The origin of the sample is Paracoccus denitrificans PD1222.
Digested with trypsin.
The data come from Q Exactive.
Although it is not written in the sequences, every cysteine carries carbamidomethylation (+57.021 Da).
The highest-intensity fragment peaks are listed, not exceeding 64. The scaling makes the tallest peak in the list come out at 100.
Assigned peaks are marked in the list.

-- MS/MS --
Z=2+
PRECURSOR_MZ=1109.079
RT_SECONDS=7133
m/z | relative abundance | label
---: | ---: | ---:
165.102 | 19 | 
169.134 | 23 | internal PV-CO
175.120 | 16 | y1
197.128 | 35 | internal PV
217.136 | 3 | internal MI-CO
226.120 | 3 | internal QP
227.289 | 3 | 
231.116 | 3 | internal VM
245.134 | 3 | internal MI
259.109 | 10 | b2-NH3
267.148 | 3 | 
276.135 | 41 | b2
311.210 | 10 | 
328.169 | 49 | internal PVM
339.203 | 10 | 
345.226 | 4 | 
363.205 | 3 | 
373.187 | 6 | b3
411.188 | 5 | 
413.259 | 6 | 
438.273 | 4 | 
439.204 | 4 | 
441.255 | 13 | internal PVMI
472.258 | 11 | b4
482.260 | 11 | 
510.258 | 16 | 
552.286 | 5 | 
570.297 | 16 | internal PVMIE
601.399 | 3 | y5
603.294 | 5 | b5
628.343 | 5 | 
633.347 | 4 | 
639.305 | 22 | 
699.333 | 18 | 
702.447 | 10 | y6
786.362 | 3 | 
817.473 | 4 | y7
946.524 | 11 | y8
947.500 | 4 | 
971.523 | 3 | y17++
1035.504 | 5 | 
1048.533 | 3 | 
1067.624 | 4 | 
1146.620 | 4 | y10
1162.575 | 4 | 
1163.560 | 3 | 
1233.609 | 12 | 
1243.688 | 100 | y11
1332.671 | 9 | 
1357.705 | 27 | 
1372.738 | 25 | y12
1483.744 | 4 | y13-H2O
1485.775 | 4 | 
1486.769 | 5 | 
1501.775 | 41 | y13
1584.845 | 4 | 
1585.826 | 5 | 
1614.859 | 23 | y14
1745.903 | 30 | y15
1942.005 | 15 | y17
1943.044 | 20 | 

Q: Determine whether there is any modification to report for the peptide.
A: None.

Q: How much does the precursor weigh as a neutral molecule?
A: Mass (neutral) 2216.143 Da, computed as (m/z − 1.00728) × 2.

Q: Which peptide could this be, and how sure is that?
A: {"FQPVMIEEPTVEDTISILR": "near certain"}